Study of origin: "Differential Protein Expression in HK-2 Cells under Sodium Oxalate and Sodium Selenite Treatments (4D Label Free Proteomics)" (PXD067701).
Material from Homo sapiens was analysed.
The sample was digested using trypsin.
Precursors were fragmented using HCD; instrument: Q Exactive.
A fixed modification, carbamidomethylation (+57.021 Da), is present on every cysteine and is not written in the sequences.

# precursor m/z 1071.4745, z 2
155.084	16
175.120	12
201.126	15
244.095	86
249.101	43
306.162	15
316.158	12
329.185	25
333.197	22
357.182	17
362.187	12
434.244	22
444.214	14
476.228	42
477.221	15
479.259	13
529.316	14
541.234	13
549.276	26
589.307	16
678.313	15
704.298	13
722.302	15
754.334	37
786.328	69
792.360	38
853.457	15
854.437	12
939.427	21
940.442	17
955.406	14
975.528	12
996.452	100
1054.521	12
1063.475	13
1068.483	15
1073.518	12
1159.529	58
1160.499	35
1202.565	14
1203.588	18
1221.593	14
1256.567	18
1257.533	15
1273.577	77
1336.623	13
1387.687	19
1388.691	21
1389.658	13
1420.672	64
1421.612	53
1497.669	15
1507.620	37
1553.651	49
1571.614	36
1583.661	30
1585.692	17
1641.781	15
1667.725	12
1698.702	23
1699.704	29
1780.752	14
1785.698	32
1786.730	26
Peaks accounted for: b3 (244.095), a4 (329.185), y2 (333.197), b4 (357.182), y3 (434.244), b5 (444.214), b6-H2O (541.234), y4 (549.276), y5 (678.313), b7-H2O (704.298), b7 (722.302), y6 (792.360), y7 (939.427), y8 (996.452), y9 (1159.529), y10 (1273.577), y12 (1583.661), y13 (1698.702), y13 13C (1699.704)
Peptide: GADLSDYFNYGFNEDTWK
Estimated confidence: 0.99
Not ruled out: none close
Mods: none | Molecular formula: C98H128N22O33 | Calculated mass: 2140.9014 Da | Precursor mass error: +15.4 ppm | Bond coverage: 14 of 17 | Protein: Pre-mRNA 3'-end-processing factor FIP1 (FIP1L1, Q6UN15) | Taxon: Homo sapiens | Measured neutral mass: 2140.934 Da | Termini: one end was not made by the enzyme | Stretches of unproven order: G1-D3, W17-K18